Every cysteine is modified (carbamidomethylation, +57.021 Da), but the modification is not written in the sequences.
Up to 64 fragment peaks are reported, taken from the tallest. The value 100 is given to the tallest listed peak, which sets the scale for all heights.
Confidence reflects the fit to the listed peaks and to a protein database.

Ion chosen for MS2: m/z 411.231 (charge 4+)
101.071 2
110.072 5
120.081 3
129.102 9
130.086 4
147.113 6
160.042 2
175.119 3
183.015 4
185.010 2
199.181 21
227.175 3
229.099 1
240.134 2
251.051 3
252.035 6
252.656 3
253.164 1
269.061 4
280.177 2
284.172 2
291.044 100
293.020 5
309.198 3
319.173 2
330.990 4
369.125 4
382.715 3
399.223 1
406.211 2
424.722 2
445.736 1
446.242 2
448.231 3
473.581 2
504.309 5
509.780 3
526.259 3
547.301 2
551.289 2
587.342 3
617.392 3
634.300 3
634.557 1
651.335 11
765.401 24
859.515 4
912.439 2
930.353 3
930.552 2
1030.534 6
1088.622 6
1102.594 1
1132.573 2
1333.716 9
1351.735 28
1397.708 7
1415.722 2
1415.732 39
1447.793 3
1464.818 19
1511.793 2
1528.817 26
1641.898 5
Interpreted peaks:
m/z 147.113: y1 +K
m/z 284.172: y2 +H
m/z 765.401: y6
m/z 912.439: y7 +M(ox)
m/z 1415.732: y11
m/z 1528.817: y12 +I
m/z 227.175: b2 +LI
m/z 129.102: y1-H2O
m/z 130.086: y1-NH3
m/z 1351.735: y11-CH4SO
m/z 1464.818: y12-CH4SO
m/z 1511.793: y12-NH3
m/z 199.181: a2
m/z 1641.898: parent
m/z 101.071: imm(Q)
m/z 110.072: imm(H)
Match: LILRPHM(ox)PQQQHK
Confidence in the match: very high, 99%
Alternative assignments: n/a
Modified residues: oxidation on M7; Elemental formula: C72H120N24O18S; Theoretical neutral mass: 1640.8933 Da; Matched intensity: 44%; Bond coverage: 6 of 12; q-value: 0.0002; Stretches of unproven order: L3-H6, P8-Q11

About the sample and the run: The sample under study is from Homo sapiens. Sample conditions: strain: HCT116; material: cells; treatment: DSP crosslinking; extract: immunoprecipitation, on-bead tryptic digest. Proteolysis: trypsin. Instrument: Q Exactive Plus. Note that fragments of known charge are reported as if singly charged.